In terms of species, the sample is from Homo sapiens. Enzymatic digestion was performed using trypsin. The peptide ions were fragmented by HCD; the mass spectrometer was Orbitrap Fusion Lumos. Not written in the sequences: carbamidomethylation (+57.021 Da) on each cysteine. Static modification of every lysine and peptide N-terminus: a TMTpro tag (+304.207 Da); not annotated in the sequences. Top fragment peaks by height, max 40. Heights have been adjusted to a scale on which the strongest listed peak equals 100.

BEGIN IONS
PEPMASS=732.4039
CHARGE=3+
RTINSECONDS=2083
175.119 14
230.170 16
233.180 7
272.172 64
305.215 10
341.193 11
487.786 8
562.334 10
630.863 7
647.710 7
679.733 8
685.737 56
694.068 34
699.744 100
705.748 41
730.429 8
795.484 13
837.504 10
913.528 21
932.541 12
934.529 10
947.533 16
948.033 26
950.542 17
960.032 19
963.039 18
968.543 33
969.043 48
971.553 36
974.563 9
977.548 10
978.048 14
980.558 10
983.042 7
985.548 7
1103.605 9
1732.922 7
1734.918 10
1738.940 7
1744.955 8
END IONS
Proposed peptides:
  GAKEEHGGLIRS[Phospho]PR, probability 0.90
PTMs: phosphorylation on S12
Elemental formula: C79[13C]14H158N25[15N]4O29P
Precursor mass error: +1.4 ppm
Share of listed intensity explained: 35%
Bonds covered: 4 of 13
Protein: Splicing factor U2AF 65 kDa subunit (U2AF2, P26368)
Species: Homo sapiens
Order not fixed by the main ion series: G1-E5, G7-S12
Fragment ions: 175.12 = y1; 272.17 = y2; 305.22 = whole tag; 341.19 = y3-H3PO4; 487.79 = y9-H3PO4²⁺; 562.33 = b5²⁺; 630.86 = b6²⁺; 699.74 = p-H3PO4³⁺; 837.50 = y8-H3PO4; 913.53 = b12-H3PO4²⁺; 974.56 = y9-H3PO4; 1103.61 = y10-H3PO4